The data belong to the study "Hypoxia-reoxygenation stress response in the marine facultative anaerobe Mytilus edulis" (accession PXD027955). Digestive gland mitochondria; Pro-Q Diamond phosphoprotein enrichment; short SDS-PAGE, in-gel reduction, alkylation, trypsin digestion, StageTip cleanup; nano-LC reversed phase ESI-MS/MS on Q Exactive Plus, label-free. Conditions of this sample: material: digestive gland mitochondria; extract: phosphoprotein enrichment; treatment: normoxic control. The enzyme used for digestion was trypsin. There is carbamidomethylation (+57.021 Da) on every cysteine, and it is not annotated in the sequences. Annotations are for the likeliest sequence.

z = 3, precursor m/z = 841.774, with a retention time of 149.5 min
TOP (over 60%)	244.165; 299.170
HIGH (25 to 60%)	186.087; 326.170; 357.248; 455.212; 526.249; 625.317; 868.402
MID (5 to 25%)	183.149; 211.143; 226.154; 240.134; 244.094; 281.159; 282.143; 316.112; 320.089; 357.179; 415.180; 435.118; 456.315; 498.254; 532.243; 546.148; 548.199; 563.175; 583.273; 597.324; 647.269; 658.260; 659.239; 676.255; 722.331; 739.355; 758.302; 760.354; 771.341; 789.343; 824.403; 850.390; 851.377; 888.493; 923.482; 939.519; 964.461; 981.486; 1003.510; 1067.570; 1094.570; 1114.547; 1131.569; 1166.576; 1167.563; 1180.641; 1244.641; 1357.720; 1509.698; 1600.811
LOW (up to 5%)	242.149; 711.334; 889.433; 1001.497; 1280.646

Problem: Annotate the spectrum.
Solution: 244.165 -> y2 +PK; 357.248 -> y3 +I; 456.315 -> y4 +V; 888.493 -> y8; 1003.510 -> y9 +D; 1131.569 -> y10 +Q; 1244.641 -> y11 +L; 1357.720 -> y12 +L; 1600.811 -> y14 +NE; 186.087 -> b2 +NA; 299.170 -> b3 +I; 824.403 -> b8; 923.482 -> b9 +V; 1166.576 -> b11 +NE; 226.154 -> y2-H2O; 1067.570 -> y10-CH4SO; 1114.547 -> y10-NH3; 281.159 -> b3-H2O; 282.143 -> b3-NH3; 183.149 -> int. IP-CO; 211.143 -> int. IP; 242.149 -> int. LQ; 244.094 -> int. NE; 316.112 -> int. DEA; 320.089 -> int. GDM[+15.9949]; 326.170 -> int. PID; 415.180 -> int. DEAV; 435.118 -> int. DGDM[+15.9949]; 455.212 -> int. PIDE; 526.249 -> int. PIDEA; 625.317 -> int. PIDEAV

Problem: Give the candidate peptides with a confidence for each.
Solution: NAIPIDEAVNELLQDGDM[+15.9949]IVIPK
How sure: high

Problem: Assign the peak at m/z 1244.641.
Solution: What appears at m/z 1244.641 is y11, namely the last 11 residues (LQDGDMIVIPK), charge 1+.